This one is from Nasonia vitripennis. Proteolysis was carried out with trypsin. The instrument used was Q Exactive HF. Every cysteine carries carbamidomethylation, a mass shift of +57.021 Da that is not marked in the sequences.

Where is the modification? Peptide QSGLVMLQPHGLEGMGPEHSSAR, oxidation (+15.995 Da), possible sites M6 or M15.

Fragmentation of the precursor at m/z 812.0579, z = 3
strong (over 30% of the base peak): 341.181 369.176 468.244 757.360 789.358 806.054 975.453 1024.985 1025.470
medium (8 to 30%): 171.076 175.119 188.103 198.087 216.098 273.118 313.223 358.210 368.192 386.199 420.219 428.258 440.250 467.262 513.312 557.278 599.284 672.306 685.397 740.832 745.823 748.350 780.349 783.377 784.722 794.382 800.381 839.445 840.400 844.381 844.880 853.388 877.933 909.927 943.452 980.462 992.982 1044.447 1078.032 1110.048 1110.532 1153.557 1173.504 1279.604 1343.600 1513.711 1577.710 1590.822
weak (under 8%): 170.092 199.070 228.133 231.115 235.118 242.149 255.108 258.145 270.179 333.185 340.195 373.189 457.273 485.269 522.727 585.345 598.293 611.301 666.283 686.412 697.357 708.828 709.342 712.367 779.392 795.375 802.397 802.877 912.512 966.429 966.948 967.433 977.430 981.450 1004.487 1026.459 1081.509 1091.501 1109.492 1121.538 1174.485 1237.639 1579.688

Putting the modification on M15 matches y15^2 at 789.358, y17^2 at 909.927 and y15 at 1577.710; putting it on M6 does not. Answer: M15 (QSGLVMLQPHGLEGM[Oxidation]GPEHSSAR).

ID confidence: 99%
Ion assignments: {"y1": 175.119, "a2": 188.103, "b2-H2O": 198.087, "b2-NH3": 199.070, "b2": 216.098, "VM internal": 231.115, "PH internal": 235.118, "LQ internal": 242.149, "b3-H2O": 255.108, "SGL internal": 258.145, "GLV internal": 270.179, "b3": 273.118, "y3": 333.185, "a4": 358.210, "b4-H2O": 368.192, "b4-NH3": 369.176, "MLQ internal": 373.189, "b4": 386.199, "y4": 420.219, "a5": 457.273, "b5-H2O": 467.262, "b5-NH3": 468.244, "b5": 485.269, "y10^2": 522.727, "y5": 557.278, "b6-H2O": 598.293, "b6-NH3": 599.284, "y13^2": 672.306, "b7-NH3": 712.367, "y14^2": 740.832, "y15-CH4SO^2": 757.360, "y15-H2O^2": 780.349, "y7": 783.377, "y15^2": 789.358, "parent-H2O^3": 806.054, "b8-H2O": 839.445, "y8": 840.400, "y16-H2O^2": 844.381, "y16-NH3^2": 844.880, "y16^2": 853.388, "y17-CH4SO^2": 877.933, "y17^2": 909.927, "y18-CH4SO^2": 943.452, "y18-H2O^2": 966.429, "y18-NH3^2": 966.948, "y18^2": 975.453, "y19-CH4SO^2": 992.982, "y19^2": 1024.985, "y10-H2O": 1026.459, "y10": 1044.447, "y21-CH4SO^2": 1078.032, "y20^2": 1081.509, "y11-CH4SO": 1109.492, "y21^2": 1110.048, "b22-H2O^2": 1121.538, "y22^2": 1153.557, "y11": 1173.504, "y13-CH4SO": 1279.604, "y13": 1343.600, "y15-CH4SO": 1513.711, "y15": 1577.710}